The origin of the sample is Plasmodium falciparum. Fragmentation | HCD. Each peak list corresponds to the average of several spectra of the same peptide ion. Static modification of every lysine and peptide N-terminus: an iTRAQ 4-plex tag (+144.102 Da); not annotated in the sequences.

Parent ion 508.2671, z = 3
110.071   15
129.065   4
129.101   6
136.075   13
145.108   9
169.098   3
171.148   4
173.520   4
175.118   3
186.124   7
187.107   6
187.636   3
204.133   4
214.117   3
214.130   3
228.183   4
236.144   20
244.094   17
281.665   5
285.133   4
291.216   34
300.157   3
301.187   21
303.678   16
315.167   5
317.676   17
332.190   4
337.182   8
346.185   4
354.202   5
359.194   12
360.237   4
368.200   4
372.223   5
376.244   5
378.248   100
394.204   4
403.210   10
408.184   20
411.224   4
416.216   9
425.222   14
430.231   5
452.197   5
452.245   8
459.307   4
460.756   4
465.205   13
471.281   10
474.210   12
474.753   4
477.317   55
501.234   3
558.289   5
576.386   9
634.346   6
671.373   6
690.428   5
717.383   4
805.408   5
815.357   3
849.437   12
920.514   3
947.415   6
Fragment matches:
m/z 291.216: y1 +K
m/z 378.248: y2 +S
m/z 477.317: y3 +V
m/z 576.386: y4 +V
m/z 690.428: y5 +N
m/z 285.133: b3++ +RTS(+79.97)
m/z 947.415: b6 +YTN
m/z 474.210: b6++
m/z 360.237: y2-H2O
m/z 459.307: y3-H2O
m/z 471.281: b3-H3PO4
m/z 236.144: b3-H3PO4++
m/z 634.346: b4-H3PO4
m/z 317.676: b4-H3PO4++
m/z 815.357: b5-H2O
m/z 368.200: b5-H3PO4++
m/z 408.184: b5-H2O++
m/z 849.437: b6-H3PO4
m/z 425.222: b6-H3PO4++
m/z 465.205: b6-H2O++
m/z 474.753: b7-H3PO4++
m/z 169.098: internal VS-H2O
m/z 186.124: internal NV-CO
m/z 187.107: internal VS
m/z 214.117: internal NV
m/z 315.167: internal TNV
m/z 136.075: immonium Y
m/z 145.108: intact tag
ID: RTS(+79.97)YTNVVSK
Confidence in the match: fair
Not ruled out: RT(+79.97)SYTNVVSK (speculative)
The peaks do not settle the modification site.